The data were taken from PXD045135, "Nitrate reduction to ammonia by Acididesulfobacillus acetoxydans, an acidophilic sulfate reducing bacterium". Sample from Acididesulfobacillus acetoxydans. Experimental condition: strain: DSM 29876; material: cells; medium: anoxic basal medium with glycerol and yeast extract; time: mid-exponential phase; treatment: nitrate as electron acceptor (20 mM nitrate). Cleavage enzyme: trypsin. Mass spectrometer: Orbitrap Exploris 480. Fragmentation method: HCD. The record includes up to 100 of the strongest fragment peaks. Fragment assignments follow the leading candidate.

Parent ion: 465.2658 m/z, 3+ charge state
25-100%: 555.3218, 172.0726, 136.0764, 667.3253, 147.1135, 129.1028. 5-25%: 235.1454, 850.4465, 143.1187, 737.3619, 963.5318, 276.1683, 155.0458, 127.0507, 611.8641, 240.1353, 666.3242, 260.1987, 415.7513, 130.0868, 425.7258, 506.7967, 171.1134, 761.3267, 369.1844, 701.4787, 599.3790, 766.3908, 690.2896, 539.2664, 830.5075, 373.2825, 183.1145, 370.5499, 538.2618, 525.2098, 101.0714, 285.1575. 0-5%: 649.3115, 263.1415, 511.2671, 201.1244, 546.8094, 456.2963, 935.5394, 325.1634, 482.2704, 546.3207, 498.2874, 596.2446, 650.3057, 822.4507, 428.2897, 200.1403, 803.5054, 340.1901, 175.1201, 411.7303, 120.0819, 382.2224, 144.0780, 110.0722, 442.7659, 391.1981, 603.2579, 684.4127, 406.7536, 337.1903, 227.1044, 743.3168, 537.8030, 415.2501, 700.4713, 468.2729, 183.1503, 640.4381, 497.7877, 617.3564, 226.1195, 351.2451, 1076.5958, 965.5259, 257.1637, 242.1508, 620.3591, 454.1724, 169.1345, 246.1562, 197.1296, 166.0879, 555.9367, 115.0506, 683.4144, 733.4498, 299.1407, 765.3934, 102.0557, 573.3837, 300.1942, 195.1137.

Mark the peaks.
147.11	y1+
260.20	y2+
373.28	y3+
599.38	y5+
300.19	y5++
442.77	y7++
506.80	y8++
555.32	y9++
370.55	y9+++
611.86	y10++
172.07	b2+
285.16	b3+
129.10	y1-H2O+
130.09	y1-NH3+
497.79	y8-H2O++
498.29	y8-NH3++
546.32	y9-H2O++
546.81	y9-NH3++
155.05	b2-NH3+
144.08	a2+
257.16	a3+
340.19	int. PEI
382.22	int. PQR
511.27	int. PQRE
737.36	int. PQREPE
101.07	Imm-Q
102.06	Imm-E

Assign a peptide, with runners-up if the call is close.
- GNLPQREPEILK, secure, 99%
Probably mixed in: YVQFDTR (2+), giving y1+ 175.12, b2+ 263.14, y2+ 276.17, b3+ 391.20, y4+ 538.26, y5+ 666.32, y6+ 765.39